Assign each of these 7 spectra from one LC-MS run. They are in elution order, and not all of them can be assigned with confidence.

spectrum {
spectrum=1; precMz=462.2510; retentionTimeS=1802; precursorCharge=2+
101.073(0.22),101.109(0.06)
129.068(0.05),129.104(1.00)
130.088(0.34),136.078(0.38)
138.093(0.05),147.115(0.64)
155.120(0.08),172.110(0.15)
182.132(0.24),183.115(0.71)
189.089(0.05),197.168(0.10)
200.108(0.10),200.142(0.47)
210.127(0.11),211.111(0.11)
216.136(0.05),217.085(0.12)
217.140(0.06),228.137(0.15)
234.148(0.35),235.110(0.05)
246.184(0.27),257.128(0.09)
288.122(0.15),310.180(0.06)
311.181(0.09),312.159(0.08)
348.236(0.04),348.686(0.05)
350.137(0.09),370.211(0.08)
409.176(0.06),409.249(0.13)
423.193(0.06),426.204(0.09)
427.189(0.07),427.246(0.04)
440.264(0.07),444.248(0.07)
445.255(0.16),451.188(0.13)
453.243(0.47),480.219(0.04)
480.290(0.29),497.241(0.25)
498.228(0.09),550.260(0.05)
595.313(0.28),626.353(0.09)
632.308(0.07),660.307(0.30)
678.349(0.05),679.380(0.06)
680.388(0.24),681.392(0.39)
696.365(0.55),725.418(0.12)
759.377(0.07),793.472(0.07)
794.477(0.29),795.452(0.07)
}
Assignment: QVTDAYVK, probability 0.98
Molecular formula: C41H66N10O14
Error: +12.4 ppm
Bond coverage: 6 of 7
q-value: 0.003
Observed mass: 922.487 Da
What each peak is: y1-H2O = 129.104, y1 = 147.115, y6 = 696.365, precursor-H2O++ = 453.243, a2 = 200.142, Y immonium = 136.078, y1-NH3 = 130.088, b6-H2O = 660.307, y4 = 480.290, y5 = 595.313, y2 = 246.184, b5-H2O = 497.241, a1 = 101.073, internal TDA = 288.122, b2 = 228.137, y3 = 409.249, internal TDAY = 451.188, internal TD = 217.085, b2-NH3 = 211.111, b2-H2O = 210.127, b4-H2O = 426.204, internal DAY = 350.137, b5-NH3 = 498.228, b3-NH3 = 312.159, b4-NH3 = 427.189, b7-H2O = 759.377, K immonium = 101.109, y6++ = 348.686, y6-H2O = 678.349, internal TD-CO = 189.089, internal AY = 235.110

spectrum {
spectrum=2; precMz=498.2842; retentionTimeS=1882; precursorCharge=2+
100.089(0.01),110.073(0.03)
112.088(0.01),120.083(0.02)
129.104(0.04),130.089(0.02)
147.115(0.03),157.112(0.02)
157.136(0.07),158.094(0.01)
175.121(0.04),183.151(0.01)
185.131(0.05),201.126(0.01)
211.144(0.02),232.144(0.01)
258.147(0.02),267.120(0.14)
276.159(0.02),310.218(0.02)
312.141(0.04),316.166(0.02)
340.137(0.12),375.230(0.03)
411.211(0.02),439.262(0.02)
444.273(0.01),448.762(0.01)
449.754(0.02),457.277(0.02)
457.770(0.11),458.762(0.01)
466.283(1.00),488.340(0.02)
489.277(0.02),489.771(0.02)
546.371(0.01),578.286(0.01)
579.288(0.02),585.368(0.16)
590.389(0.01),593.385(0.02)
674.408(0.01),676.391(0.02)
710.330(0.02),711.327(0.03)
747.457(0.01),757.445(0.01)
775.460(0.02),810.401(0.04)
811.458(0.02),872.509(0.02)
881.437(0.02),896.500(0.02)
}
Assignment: RVIFGTM[Oxidation]R, probability 0.25
Observed mass: 994.554 Da
What each peak is: y1 = 175.121, precursor-NH3++ = 489.771, F immonium = 120.083, precursor-H2O++ = 489.277, R-NH3 immonium = 112.088, b6 = 674.408, y1-NH3 = 158.094

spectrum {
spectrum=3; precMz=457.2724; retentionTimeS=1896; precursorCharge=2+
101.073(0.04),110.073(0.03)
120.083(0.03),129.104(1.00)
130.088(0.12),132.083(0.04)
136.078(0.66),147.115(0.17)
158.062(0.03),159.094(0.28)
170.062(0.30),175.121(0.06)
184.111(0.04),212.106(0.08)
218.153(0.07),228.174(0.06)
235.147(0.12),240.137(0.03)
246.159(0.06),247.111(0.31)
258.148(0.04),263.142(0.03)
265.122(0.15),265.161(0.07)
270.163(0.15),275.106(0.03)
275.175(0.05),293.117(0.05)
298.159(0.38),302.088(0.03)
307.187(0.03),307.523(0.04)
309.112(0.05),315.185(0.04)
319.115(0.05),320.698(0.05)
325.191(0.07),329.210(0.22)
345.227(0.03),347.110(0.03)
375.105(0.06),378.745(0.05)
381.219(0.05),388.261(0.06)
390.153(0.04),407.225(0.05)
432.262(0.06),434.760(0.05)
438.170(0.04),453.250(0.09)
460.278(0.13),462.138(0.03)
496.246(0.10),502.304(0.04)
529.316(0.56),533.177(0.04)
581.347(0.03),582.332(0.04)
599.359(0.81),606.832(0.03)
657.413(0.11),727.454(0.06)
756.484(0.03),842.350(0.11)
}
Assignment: no reliable match
Observed mass: 912.530 Da

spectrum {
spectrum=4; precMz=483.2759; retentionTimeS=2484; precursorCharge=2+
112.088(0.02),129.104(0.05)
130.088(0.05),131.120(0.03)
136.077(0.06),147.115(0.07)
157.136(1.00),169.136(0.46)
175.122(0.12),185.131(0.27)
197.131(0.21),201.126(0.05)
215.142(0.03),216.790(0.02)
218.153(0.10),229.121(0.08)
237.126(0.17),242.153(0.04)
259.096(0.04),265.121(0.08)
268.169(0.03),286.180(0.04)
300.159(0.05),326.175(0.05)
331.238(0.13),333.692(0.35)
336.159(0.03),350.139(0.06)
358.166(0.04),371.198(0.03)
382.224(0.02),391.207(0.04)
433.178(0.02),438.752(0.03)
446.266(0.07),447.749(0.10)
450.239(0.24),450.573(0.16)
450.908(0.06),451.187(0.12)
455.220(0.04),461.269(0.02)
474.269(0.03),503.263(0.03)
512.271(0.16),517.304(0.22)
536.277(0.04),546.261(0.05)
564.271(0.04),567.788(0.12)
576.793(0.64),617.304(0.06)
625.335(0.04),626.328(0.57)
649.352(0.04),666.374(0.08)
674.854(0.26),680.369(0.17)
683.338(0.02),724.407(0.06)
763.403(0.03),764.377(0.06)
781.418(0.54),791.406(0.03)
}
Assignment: AITYADLAK, probability 0.99
Molecular formula: C44H72N10O14
Error: +14.8 ppm
Bond coverage: 7 of 8
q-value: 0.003
Species: Leuconostoc gelidum
Observed mass: 964.537 Da
What each peak is: a2 = 157.136, y7 = 781.418, b2 = 185.131, y5 = 517.304, y6 = 680.369, y3 = 331.238, internal TYAD = 451.187, y2 = 218.153, y4 = 446.266, y1 = 147.115, internal YAD = 350.139, b6-H2O = 617.304, Y immonium = 136.077, y1-H2O = 129.104, y1-NH3 = 130.088, internal ADL = 300.159, y2-NH3 = 201.126, b3 = 286.180, precursor-H2O++ = 474.269, y7-H2O = 763.403, y8-H2O++ = 438.752, internal TYA = 336.159, internal ADLA = 371.198, b3-H2O = 268.169

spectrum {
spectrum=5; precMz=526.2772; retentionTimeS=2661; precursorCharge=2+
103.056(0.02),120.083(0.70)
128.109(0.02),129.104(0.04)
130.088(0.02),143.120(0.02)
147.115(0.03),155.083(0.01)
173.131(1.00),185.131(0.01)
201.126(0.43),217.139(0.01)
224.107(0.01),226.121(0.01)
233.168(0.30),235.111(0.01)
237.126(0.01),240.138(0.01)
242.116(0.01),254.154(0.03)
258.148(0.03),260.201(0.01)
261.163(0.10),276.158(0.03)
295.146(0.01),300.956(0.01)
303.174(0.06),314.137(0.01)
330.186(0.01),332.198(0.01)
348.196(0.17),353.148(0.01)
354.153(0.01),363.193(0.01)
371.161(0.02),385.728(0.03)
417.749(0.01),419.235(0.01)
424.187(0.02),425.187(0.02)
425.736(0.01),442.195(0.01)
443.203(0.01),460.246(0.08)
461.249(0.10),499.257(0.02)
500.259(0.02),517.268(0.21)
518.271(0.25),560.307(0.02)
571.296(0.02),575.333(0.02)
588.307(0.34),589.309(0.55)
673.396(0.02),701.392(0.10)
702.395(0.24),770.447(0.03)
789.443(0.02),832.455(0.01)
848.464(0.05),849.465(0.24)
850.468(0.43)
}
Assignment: FDSEVDVLK, probability 0.30
Observed mass: 1050.540 Da
What each peak is: F immonium = 120.083, y6 = 702.395, precursor-H2O++ = 517.268, y1-H2O = 129.104, y1 = 147.115, y7 = 789.443, y1-NH3 = 130.088, a2 = 235.111, y2 = 260.201

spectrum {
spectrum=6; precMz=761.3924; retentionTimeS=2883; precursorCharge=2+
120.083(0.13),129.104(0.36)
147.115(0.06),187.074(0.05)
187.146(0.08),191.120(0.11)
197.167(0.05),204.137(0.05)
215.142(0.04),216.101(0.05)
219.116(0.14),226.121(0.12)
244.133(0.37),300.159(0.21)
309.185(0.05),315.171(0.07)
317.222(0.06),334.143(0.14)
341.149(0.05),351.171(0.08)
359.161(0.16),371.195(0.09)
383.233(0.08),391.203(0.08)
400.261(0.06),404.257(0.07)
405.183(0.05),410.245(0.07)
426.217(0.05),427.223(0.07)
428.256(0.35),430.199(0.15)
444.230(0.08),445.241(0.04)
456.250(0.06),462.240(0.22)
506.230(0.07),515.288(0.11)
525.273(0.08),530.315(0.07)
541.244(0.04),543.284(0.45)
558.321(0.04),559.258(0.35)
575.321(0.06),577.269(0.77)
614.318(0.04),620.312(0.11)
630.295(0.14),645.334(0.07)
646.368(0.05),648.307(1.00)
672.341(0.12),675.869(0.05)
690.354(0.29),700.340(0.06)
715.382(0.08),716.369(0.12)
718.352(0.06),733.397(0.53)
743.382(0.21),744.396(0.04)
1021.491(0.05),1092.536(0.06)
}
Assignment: no peptide assigned
Observed mass: 1520.770 Da

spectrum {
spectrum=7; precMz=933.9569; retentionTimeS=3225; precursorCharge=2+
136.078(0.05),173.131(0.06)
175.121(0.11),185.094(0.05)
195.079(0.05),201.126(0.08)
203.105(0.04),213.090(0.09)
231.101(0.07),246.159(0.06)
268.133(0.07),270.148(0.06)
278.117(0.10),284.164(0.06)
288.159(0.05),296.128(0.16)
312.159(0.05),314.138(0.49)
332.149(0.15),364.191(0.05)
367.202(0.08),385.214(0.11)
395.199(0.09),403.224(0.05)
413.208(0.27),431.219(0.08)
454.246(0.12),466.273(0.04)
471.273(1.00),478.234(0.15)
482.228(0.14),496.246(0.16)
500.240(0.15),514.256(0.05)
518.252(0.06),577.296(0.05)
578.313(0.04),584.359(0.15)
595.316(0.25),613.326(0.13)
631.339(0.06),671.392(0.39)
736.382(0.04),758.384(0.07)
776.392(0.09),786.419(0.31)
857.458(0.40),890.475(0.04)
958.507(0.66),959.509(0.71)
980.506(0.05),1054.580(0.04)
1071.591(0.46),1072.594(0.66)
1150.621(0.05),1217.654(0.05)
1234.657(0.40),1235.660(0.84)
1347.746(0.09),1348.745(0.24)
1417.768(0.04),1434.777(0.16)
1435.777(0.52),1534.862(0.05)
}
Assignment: not identified
Observed mass: 1865.899 Da

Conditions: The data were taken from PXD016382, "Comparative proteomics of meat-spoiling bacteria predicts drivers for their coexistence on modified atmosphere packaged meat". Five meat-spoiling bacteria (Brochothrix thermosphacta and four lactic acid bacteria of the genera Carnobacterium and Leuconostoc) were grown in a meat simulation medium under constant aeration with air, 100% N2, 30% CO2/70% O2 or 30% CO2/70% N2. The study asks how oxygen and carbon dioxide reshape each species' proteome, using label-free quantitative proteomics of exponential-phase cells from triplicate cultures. The sample: material: bacterial cells; medium: meat simulation medium; time: exponential growth phase. The protein sample was treated with trypsin for digestion. Precursors were fragmented using HCD; instrument: Q Exactive HF-X.